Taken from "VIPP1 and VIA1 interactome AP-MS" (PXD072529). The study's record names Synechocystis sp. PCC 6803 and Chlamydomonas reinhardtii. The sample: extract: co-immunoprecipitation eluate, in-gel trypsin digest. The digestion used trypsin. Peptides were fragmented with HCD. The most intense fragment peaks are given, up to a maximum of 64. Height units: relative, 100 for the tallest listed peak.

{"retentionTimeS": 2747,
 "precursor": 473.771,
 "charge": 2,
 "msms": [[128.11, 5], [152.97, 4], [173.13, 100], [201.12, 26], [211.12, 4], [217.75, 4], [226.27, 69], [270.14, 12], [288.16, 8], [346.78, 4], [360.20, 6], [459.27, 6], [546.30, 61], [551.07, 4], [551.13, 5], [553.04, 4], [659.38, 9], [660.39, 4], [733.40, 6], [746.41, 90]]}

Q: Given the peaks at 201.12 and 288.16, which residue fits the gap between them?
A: For a gap of 87.04, the match is serine (S), with residue mass 87.03.

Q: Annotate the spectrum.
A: y_4 = 360.20; y_5 = 459.27; y_6 = 546.30; y_7 = 659.38; y_8 = 746.41; b_2 = 201.12; b_3 = 288.16; b_3-H2O = 270.14; a_2 = 173.13

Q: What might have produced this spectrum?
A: SISISVARGG [confident, 99%]

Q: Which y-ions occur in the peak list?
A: y4, y5, y6, y7 and y8.

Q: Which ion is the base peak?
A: It is a_2 at m/z 173.13: the first 2 residues (SI), charge 1+, minus CO.

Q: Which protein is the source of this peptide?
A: Keratin, type II cytoskeletal 1 (KRT1, P04264, Homo sapiens), residues 75 to 84.

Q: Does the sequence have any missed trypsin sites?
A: 1 missed, following R8.